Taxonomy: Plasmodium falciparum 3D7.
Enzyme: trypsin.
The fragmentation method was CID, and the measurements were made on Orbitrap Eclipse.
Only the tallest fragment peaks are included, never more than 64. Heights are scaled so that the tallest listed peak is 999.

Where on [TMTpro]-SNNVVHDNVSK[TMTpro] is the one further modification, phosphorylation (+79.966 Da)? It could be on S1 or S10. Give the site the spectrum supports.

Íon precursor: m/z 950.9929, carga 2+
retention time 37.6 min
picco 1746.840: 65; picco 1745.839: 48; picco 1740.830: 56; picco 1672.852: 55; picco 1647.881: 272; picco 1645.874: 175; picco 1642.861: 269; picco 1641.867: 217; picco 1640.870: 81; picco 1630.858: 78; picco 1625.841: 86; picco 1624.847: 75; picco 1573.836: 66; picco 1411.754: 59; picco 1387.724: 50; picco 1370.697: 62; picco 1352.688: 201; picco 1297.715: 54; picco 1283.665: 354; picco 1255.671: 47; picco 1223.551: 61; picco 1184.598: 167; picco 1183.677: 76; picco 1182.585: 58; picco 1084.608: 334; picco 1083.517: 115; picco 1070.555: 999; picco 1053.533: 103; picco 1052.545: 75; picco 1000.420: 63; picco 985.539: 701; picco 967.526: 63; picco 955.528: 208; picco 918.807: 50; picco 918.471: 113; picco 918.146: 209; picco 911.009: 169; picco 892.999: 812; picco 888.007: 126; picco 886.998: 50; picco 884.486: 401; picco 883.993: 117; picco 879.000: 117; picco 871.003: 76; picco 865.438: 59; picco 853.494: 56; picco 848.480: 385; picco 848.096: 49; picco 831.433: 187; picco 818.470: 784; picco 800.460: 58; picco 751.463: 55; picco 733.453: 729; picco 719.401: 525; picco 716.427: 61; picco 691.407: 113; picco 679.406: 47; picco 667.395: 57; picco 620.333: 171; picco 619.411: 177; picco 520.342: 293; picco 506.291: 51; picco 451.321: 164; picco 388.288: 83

A modification at S10 accounts for b4 at 719.401, b5 at 818.470 and b7 at 1070.555, whereas one at S1 does not. The site is S10, that is, [TMTpro]-SNNVVHDNVS[Phospho]K[TMTpro].

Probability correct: 99%
Ions assigned:
| m/z | ion |
|---|---|
| 451.321 | y1 |
| 506.291 | b2 |
| 520.342 | y2-H3PO4 |
| 619.411 | y3-H3PO4 |
| 620.333 | b3 |
| 691.407 | a4 |
| 719.401 | b4 |
| 733.453 | y4-H3PO4 |
| 800.460 | b5-H2O |
| 818.470 | b5 |
| 831.433 | y4 |
| 848.480 | y5-H3PO4 |
| 955.528 | b6 |
| 985.539 | y6-H3PO4 |
| 1052.545 | b7-H2O |
| 1053.533 | b7-NH3 |
| 1070.555 | b7 |
| 1083.517 | y6 |
| 1084.608 | y7-H3PO4 |
| 1182.585 | y7 |
| 1183.677 | y8-H3PO4 |
| 1184.598 | b8 |
| 1255.671 | a9 |
| 1283.665 | b9 |
| 1297.715 | y9-H3PO4 |
| 1352.688 | b10-H3PO4 |
| 1411.754 | y10-H3PO4 |